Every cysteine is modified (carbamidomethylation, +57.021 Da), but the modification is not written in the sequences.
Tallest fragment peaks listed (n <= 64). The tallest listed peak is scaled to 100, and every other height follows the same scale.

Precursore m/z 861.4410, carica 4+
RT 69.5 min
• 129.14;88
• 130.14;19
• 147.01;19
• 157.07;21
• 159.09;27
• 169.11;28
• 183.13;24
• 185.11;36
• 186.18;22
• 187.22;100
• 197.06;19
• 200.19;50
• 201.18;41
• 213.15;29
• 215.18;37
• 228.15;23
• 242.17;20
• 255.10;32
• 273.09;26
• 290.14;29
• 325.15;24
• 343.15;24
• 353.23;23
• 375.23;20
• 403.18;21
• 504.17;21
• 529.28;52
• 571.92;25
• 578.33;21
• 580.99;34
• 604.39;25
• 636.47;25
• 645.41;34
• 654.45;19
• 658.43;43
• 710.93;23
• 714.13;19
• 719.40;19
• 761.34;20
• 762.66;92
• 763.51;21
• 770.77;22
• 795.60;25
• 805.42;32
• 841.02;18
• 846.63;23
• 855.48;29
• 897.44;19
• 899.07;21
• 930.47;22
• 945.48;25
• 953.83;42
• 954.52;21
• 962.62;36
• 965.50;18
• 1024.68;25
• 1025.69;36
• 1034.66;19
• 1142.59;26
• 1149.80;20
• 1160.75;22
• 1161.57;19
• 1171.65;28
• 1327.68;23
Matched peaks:
- 159.09: immonium W
- 187.22: a2
- 215.18: b2
- 343.15: y3
- 529.28: y4
- 580.99: b10(2+)
- 654.45: b11(2+)
- 658.43: y5
- 710.93: b12(2+)
- 714.13: y12(2+)
- 762.66: y13(2+)
- 795.60: y6 or y21(3+)
- 930.47: b8
- 962.62: y17(2+)
- 1024.68: y8
- 1142.59: b10-H2O or y20(2+)
- 1160.75: b10
- 1161.57: b10 isotope
- 1171.65: y9
- 1327.68: y11
Ranked matches:
1. TLTTLREDETM(+15.99)LVQSGKPVGVFQTHEWAPR (99%)
Formula: C151H240N42O48S | Theoretical neutral mass: 3441.7351 Da | Matched intensity: 37% | Source protein: Urocanate hydratase (hutU, A0QRN3) | Location: 66-95 | Organism: Mycolicibacterium smegmatis | Observed mass: 3441.735 Da

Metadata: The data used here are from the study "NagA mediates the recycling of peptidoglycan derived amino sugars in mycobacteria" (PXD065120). The sample is from Mycolicibacterium smegmatis. Recorded for this sample: material: whole cells; medium: Middlebrook 7H9; time: mid-exponential phase (OD600 0.8); genotype: wild type. Peptides were generated by digestion with trypsin. Mass spectrometer: Orbitrap Fusion. Expect fragment mass errors of up to 0.5 m/z.